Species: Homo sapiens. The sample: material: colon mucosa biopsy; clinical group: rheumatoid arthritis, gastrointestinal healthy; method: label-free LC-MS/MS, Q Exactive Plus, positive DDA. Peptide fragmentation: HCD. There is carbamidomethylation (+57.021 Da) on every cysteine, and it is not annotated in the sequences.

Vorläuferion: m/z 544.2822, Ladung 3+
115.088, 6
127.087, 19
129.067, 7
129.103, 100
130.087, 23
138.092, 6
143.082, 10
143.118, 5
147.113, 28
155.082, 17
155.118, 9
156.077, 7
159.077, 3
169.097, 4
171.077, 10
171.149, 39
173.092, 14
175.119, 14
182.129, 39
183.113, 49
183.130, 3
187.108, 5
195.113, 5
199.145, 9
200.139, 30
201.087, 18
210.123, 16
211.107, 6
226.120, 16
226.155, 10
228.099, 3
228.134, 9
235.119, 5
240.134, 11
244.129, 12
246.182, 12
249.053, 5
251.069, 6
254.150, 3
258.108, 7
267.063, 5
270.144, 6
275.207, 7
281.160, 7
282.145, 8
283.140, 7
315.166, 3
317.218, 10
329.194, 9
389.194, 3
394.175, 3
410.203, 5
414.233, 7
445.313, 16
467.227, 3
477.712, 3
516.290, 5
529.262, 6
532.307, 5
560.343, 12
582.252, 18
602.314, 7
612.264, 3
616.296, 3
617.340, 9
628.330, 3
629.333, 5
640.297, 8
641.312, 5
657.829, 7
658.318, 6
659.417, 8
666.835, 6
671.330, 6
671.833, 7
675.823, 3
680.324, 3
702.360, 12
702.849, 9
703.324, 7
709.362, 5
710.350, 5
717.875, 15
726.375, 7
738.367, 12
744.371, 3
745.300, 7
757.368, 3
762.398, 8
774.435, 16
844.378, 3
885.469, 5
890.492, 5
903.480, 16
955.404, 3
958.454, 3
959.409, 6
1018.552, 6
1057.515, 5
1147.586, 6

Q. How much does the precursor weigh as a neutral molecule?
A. First m/z − 1.00728, then × 3: 1629.825 Da.

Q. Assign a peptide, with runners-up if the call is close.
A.
- QVAEGDKEDVDKAVK (firm, 99%)

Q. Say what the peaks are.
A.
| m/z | ion |
|---|---|
| 129.103 | y1-H2O |
| 130.087 | y1-NH3 |
| 147.113 | y1 |
| 200.139 | a2 |
| 210.123 | b2-H2O |
| 211.107 | b2-NH3 |
| 228.134 | b2 |
| 246.182 | y2 |
| 258.108 | AEG internal |
| 281.160 | b3-H2O |
| 282.145 | b3-NH3 |
| 315.166 | DKA internal |
| 317.218 | y3 |
| 410.203 | b4-H2O |
| 414.233 | VDKA internal |
| 445.313 | y4 |
| 467.227 | b5-H2O |
| 477.712 | b9-H2O^2+ |
| 516.290 | y9^2+ |
| 560.343 | y5 |
| 582.252 | b6-H2O |
| 602.314 | y11^2+ |
| 657.829 | y12-H2O^2+ |
| 658.318 | y12-NH3^2+ |
| 666.835 | y12^2+ |
| 702.360 | y13^2+ |
| 710.350 | b7-H2O |
| 774.435 | y7 |
| 885.469 | y8-H2O |
| 903.480 | y8 |
| 955.404 | b9-NH3 |